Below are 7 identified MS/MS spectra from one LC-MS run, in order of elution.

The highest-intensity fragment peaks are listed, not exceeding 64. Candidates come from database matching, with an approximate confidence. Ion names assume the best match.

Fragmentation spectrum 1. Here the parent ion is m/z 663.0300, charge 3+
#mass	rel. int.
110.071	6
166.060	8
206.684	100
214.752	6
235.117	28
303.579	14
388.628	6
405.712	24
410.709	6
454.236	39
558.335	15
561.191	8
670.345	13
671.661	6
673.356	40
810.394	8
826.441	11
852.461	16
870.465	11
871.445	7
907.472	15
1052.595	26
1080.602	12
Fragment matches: 110.071 -> imm(H), 235.117 -> PH internal, 405.712 -> y7^2+, 454.236 -> y8^2+, 558.335 -> y5, 670.345 -> b6, 673.356 -> y6, 852.461 -> b8-18, 870.465 -> b8, 907.472 -> y8, 1080.602 -> b10
Ranking:
1. IGRVEDVTPIPHDGTRPK	0.90
Elemental formula: C86H143N27O27; Calculated mass: 1986.0647 Da; Error: +1.8 ppm; Share of listed intensity explained: 52%; Bonds covered: 6 of 17; Observed mass: 1986.068 Da

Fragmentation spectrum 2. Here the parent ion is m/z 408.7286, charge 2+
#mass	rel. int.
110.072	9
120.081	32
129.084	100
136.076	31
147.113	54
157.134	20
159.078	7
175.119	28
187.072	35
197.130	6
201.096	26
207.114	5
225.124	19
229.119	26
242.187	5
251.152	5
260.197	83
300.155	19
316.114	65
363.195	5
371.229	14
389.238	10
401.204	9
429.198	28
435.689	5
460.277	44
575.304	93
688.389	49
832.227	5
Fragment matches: 147.113 -> y1, 159.078 -> DA-28 internal, 187.072 -> DA internal, 229.119 -> LD internal, 242.187 -> y2-18, 260.197 -> y2, 300.155 -> ALD internal, 316.114 -> DAE internal, 371.229 -> y3-18, 389.238 -> y3, 429.198 -> LDAE internal, 460.277 -> y4, 575.304 -> y5, 688.389 -> y6
Ranking:
1. GALDAELK	0.98
Elemental formula: C35H61N9O13; Calculated mass: 815.4389 Da; Error: +4.6 ppm; Share of listed intensity explained: 64%; Bonds covered: 6 of 7; Observed mass: 815.443 Da

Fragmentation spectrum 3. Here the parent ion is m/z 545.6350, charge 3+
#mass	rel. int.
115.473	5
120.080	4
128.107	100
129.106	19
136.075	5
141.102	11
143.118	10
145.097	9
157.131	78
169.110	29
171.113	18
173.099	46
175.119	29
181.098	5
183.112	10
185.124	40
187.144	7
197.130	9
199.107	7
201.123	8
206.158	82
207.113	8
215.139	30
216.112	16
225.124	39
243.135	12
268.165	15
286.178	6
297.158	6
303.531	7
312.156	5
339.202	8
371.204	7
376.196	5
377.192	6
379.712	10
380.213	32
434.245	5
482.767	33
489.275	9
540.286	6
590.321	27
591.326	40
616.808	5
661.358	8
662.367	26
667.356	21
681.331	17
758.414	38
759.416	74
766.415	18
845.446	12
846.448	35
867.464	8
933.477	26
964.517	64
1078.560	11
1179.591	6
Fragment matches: 136.075 -> imm(Y), 157.131 -> a2, 175.119 -> y1, 268.165 -> b3-18, 286.178 -> b3, 339.202 -> b4-18, 434.245 -> y7^2+, 482.767 -> y8^2+, 590.321 -> y10^2+, 667.356 -> y5, 766.415 -> y6, 867.464 -> y7, 964.517 -> y8, 1078.560 -> y9, 1179.591 -> y10
Ranking:
1. ALTAVTNPTVNSYKR	0.99
Elemental formula: C71H119N21O23; Calculated mass: 1633.8788 Da; Error: +2.7 ppm; Share of listed intensity explained: 27%; Bonds covered: 8 of 14; Observed mass: 1633.883 Da

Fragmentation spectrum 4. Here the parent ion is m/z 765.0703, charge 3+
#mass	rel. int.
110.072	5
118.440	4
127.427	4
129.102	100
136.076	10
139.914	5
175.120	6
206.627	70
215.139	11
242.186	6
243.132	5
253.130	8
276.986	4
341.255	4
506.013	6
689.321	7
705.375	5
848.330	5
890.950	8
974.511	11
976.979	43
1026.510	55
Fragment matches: 110.072 -> imm(H), 136.076 -> imm(Y), 175.120 -> y1, 242.186 -> b2, 341.255 -> b3, 705.375 -> y12^2+, 890.950 -> y15^2+, 976.979 -> y17^2+, 1026.510 -> y18^2+
Ranking:
1. LKVGDEIEIRPGVPYEEHGR	0.90
Elemental formula: C101H161N29O32; Calculated mass: 2292.1862 Da; Error: +1.2 ppm; Share of listed intensity explained: 37%; Bonds covered: 5 of 19; Observed mass: 2292.189 Da

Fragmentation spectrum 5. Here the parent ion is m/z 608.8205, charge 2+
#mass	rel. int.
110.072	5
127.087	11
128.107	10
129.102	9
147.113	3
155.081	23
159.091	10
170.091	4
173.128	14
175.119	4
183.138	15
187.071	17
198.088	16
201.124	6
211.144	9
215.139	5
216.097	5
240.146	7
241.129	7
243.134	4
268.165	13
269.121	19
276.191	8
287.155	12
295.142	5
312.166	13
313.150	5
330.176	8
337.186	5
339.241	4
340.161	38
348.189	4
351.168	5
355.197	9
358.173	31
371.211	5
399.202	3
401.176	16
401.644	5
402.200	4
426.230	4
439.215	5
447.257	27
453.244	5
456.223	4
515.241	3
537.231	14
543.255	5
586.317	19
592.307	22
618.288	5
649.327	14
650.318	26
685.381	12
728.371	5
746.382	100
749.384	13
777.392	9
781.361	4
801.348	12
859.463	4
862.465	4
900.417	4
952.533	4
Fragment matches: 129.102 -> y1-18, 147.113 -> y1, 198.088 -> b3-18, 216.097 -> b3, 268.165 -> IPG internal, 269.121 -> b4-18, 330.176 -> y4-18, 340.161 -> b5-18, 348.189 -> y4, 358.173 -> b5, 399.202 -> PGPF internal, 453.244 -> b6-18, 456.223 -> PGPFG internal, 543.255 -> PGPFGS internal, 592.307 -> y6, 649.327 -> y7, 728.371 -> y8-18, 746.382 -> y8, 859.463 -> y9
Ranking:
1. GGTAAIPGPFGSGK	0.99
Elemental formula: C54H85N15O17; Calculated mass: 1215.6248 Da; Error: +1.4 ppm; Share of listed intensity explained: 43%; Bonds covered: 7 of 13; Observed mass: 1215.626 Da

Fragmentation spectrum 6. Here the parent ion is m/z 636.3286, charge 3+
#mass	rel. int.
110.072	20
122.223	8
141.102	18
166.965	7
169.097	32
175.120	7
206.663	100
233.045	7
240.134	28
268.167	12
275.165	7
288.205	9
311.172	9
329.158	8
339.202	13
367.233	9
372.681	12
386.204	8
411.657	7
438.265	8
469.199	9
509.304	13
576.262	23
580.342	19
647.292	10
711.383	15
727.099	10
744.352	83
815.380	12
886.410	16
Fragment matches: 240.134 -> AAP internal, 268.167 -> PVA internal, 311.172 -> AAAP internal, 367.233 -> PVAV internal, 372.681 -> y8^2+, 469.199 -> PAGGGE internal, 509.304 -> PVAVAA internal, 576.262 -> y6, 647.292 -> y7, 711.383 -> b8, 744.352 -> y8, 815.380 -> y9, 886.410 -> y10
Ranking:
1. AAMPVAVAAAPAAAPAGGGEEK	0.90
Elemental formula: C82H135N23O27S; Calculated mass: 1905.9618 Da; Error: +1.1 ppm; Share of listed intensity explained: 47%; Bonds covered: 6 of 21; Observed mass: 1905.964 Da

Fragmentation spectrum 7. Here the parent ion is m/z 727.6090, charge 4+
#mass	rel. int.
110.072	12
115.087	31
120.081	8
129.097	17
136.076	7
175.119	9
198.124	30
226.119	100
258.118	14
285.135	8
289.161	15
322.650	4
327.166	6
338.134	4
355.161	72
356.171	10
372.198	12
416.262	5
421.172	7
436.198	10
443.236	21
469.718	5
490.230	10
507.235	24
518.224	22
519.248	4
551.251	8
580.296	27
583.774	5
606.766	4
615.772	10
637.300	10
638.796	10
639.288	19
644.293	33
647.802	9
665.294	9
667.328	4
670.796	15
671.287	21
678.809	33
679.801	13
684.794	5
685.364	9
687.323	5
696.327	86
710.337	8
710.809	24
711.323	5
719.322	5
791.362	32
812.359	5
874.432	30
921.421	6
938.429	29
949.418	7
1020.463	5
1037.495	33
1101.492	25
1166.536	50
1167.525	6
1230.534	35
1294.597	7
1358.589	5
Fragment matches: 110.072 -> imm(H), 120.081 -> b3-18^2+, 136.076 -> imm(Y), 175.119 -> y1, 289.161 -> y3, 322.650 -> y6^2+, 327.166 -> TPQ internal, 355.161 -> PQE internal, 356.171 -> FHA internal, 372.198 -> y4-64, 421.172 -> QEY internal, 436.198 -> y4, 443.236 -> y5-64, 469.718 -> y8^2+, 507.235 -> y5, 518.224 -> PQEY internal, 519.248 -> y9-64^2+, 551.251 -> y9^2+, 580.296 -> y6-64, 583.774 -> y10-64^2+, 606.766 -> y10-18^2+, 615.772 -> y10^2+, 644.293 -> y6, 647.802 -> y11-64^2+, 665.294 -> PQEYF internal, 670.796 -> y11-18^2+, 671.287 -> y11-17^2+, 679.801 -> y11^2+, 719.322 -> y12-18^2+, 791.362 -> y7, 812.359 -> PQEYFF internal, 874.432 -> y8-64, 938.429 -> y8, 1037.495 -> y9-64, 1101.492 -> y9, 1166.536 -> y10-64, 1230.534 -> y10, 1294.597 -> y11-64, 1358.589 -> y11
Ranking:
1. AKGFVVNSYKSGLTPQEYFFHAM(ox)GGR	0.90
Elemental formula: C133H195N35O37S; Calculated mass: 2906.4174 Da; Error: -3.6 ppm; Share of listed intensity explained: 59%; Bonds covered: 10 of 25; Observed mass: 2906.407 Da

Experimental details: Organism: Pyrococcus furiosus. His-tag pulldown on MagneHis beads from lysed cells, acetone precipitation, SDS-PAGE with 23 gel slices, in-gel trypsin digestion, C18 nanoLC, Q Exactive HF DDA Top30; Mascot-merged results per lane. The sample: material: His-tag affinity eluate from cell lysate; genotype: His-tagged rpoD (RNA polymerase subunit D); treatment: pulldown bait: His-tagged RNA polymerase; time: 12 hours growth; medium: half-strength SME with yeast extract, peptone, pyruvate; setting: 95 °C, anaerobic. Proteins were proteolysed with trypsin. Acquired on Q Exactive HF.